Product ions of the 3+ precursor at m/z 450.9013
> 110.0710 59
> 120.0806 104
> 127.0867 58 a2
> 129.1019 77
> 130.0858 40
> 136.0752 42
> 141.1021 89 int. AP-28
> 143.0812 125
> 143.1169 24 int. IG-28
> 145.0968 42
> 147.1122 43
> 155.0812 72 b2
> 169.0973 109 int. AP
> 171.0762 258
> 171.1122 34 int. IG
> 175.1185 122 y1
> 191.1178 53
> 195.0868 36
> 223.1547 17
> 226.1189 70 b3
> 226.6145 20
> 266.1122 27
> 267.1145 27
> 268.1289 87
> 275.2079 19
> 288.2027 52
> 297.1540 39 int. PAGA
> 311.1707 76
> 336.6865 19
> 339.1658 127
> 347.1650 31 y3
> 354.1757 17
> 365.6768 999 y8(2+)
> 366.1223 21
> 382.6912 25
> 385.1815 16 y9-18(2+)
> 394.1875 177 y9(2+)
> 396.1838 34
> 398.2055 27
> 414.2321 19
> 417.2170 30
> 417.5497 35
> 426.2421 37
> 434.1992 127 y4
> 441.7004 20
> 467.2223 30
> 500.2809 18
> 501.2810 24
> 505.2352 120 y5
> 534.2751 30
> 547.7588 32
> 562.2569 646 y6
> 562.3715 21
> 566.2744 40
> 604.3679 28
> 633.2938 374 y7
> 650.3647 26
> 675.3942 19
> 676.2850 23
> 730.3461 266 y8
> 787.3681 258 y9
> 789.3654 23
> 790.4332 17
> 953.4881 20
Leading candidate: PGAIGAPGPAGASGDR
Estimated confidence: good, 90%
Molecular formula: C56H91N19O20; Calculated monoisotopic mass: 1349.6688 Da; Precursor mass error: +9.8 ppm; Bond coverage: 10 of 15; Protein: Collagen alpha-2(I) chain (Col1a2, P02466); Protein positions: 684-699; Protein's organism: Rattus norvegicus; Observed mass: 1349.682 Da; Specificity: one end was not made by the enzyme; Stretches of unproven order: P1-G2, I4-P7, G14-D15

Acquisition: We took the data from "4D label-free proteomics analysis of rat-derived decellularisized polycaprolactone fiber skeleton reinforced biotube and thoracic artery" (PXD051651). Species sampled: Rattus norvegicus. The study profiles the proteins in two decellularized rat-derived scaffolds to judge their capacity to induce vascular regeneration as vascular grafts. It compares a decellularized polycaprolactone fiber skeleton reinforced biotube with decellularized thoracic artery using label-free proteomics. Recorded for this sample: material: decellularized polycaprolactone fiber reinforced biotube. For digestion, trypsin was used. These are HCD spectra acquired on Orbitrap Fusion.